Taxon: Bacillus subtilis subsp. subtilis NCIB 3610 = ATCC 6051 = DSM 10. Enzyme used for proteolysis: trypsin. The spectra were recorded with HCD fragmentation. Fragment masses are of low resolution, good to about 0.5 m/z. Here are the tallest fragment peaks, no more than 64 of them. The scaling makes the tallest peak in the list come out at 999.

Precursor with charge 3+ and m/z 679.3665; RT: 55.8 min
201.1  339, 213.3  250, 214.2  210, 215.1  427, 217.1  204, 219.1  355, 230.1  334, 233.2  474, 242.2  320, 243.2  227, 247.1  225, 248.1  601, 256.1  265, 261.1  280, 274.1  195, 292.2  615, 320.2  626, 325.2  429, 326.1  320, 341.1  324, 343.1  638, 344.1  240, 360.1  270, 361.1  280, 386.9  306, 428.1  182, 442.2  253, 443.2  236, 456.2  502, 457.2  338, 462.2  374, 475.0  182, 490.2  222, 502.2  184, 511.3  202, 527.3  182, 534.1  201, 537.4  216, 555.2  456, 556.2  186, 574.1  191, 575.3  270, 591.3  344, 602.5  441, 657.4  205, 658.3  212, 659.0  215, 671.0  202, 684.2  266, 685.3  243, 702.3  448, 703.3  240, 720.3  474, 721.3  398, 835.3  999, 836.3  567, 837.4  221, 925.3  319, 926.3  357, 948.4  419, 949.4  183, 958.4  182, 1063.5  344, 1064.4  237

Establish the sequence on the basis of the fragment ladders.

In neutral form, the 3+ precursor at m/z 679.3665 has a mass of 2035.078 Da.

Starting from water plus a proton (19.018), the y series reads from the C-terminus:
y2 248.1: +229.1 = a gap consistent with D + N, or K/Q + T
y3 361.1: +113.0 = L/I
y4 462.2: +101.1 = T
y5 591.3: +129.1 = E
y6 720.3: +129.0 = E
y7 835.3: +115.0 = D
y8 948.4: +113.1 = L/I
y9 1063.5: +115.1 = D
From the end of the y ladder to the whole peptide (MH+): 972.6 = a gap, left open

From a start of one proton (1.007), the b ions read from the N-terminal end:
b2 215.1: +214.1 = a gap consistent with D + V, or L/I + T
b3 343.1: +128.0 = K/Q
b4 456.2: +113.1 = L/I
b5 555.2: +99.0 = V
b6 702.3: +147.1 = F

Joining the ladders at b 702.3 and y 1063.5: 271.3 = a gap consistent with D + R

These singly charged ions give only part of the sequence: (214.1 Da)(K/Q)LVF(271.3 Da)DLDEETL(229.1 Da). L stands for leucine or isoleucine, which have the same mass.

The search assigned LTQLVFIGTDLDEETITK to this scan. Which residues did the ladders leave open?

The gap of 214.1 is LT, calculated 214.132.
The gap of 271.3 is IGT, calculated 271.153.
The gap of 229.1 is TK, calculated 229.143.
The whole peptide comes to 2035.073 Da, against 2035.078 measured.

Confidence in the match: 0.99
Ion assignments: 248.1 -> y2+ | 361.1 -> y3+ | 462.2 -> y4+ | 591.3 -> y5+ | 720.3 -> y6+ | 835.3 -> y7+ | 948.4 -> y8+ | 1063.5 -> y9+ | 215.1 -> b2+ | 343.1 -> b3+ | 456.2 -> b4+ | 555.2 -> b5+ | 702.3 -> b6+ | 527.3 -> a5+ | 659.0 -> b12++ or y12-H2O++ | 556.2 -> b5+ isotope | 836.3 -> y7+ isotope | 949.4 -> y8+ isotope | 1064.4 -> y9+ isotope